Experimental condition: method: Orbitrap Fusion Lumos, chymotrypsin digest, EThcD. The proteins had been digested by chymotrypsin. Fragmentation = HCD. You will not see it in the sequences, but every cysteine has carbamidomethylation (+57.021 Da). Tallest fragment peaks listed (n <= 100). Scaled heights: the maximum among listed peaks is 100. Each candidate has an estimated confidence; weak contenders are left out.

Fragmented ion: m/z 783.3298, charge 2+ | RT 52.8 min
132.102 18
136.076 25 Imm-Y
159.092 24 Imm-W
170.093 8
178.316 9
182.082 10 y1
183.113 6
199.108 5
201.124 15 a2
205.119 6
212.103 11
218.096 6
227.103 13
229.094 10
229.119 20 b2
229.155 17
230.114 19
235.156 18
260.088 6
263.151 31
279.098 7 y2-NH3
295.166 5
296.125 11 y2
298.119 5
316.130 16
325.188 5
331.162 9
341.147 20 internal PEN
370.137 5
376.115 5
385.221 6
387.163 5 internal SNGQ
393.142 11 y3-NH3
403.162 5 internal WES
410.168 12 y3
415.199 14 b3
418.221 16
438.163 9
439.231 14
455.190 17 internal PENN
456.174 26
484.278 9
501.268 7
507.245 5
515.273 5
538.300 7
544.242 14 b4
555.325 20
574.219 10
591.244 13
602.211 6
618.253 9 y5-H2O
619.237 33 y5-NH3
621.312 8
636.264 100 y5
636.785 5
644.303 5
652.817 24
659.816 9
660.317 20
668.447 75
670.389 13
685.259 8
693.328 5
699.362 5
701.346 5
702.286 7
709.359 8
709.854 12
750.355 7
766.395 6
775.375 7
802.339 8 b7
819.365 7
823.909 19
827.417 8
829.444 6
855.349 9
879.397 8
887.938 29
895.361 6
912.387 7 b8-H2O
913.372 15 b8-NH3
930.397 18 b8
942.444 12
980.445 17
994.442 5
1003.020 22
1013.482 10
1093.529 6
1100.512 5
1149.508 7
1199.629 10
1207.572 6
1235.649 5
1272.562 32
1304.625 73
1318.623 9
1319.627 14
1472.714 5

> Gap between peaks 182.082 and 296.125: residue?
Peak-to-peak difference 114.043; matches asparagine (N), residue mass 114.043.

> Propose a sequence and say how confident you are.
- VEWESNGQPENNY [99%]

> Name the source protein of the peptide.
Immunoglobulin gamma-1 heavy chain (P0DOX5), residues 381 to 393 (other genes whose proteins hold it: 3).

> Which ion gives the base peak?
m/z 636.264 is due to y5, that is, the last 5 residues (PENNY), charge 1+.

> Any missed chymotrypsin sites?
1 skipped, after W3.